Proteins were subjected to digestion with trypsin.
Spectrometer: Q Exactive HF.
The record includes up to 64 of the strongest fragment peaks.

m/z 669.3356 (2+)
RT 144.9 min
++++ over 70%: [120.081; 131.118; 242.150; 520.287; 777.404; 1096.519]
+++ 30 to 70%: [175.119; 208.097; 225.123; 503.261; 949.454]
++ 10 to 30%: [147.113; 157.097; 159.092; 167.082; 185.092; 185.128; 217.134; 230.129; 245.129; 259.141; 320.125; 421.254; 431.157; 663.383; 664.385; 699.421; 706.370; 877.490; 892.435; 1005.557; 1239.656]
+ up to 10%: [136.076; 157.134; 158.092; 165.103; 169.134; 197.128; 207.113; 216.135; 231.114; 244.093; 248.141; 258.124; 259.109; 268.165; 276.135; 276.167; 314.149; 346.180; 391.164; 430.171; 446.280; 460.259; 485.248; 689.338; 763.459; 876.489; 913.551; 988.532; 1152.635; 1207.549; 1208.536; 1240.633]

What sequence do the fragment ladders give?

Since the precursor at m/z 669.3356 has charge 2+, its neutral mass is 1336.657 Da.

y ladder from the C-terminus, baseline water + proton = 19.018:
y1 175.119: +156.101 = R
y2 276.167: +101.048 = T
y4 520.287: +244.120 = a mass that would fit F + P, or L/I + M
y5 706.370: +186.083 = W
y6 777.404: +71.034 = A
y7 892.435: +115.031 = D
y8 949.454: +57.019 = G
y9 1096.519: +147.065 = F
Delta (MH+ - last y): 241.14 = a mass that would fit L/I + Q

Reading, N- to C-terminus: (241.14 Da)FGDAW(244.120 Da)TR (unresolved stretches are given as masses).

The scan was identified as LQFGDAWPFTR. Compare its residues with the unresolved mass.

241.14: LQ, 241.143 by calculation
244.120: PF, 244.121 by calculation
Calculated mass 1336.656 Da; observed 1336.657 Da.

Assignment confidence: 99%
What each peak is: 520.29 y(4), 777.40 y(6), 1096.52 y(9), 120.08 F immonium, 242.15 b(2), 503.26 y(4)-NH3, 175.12 y(1), 225.12 b(2)-NH3, 949.45 y(8), 706.37 y(5), 159.09 W immonium, 217.13 int. PF-CO, 259.14 y(2)-NH3, 320.13 int. FGD, 230.13 int. AW-CO, 892.44 y(7), 245.13 int. PF, 276.14 int. QF, 276.17 y(2), 1207.55 y(10)-NH3, 158.09 y(1)-NH3, 430.17 int. GDAW, 391.16 int. FGDA, 258.12 int. AW, 689.34 y(5)-NH3, 244.09 int. GDA, 248.14 int. QF-CO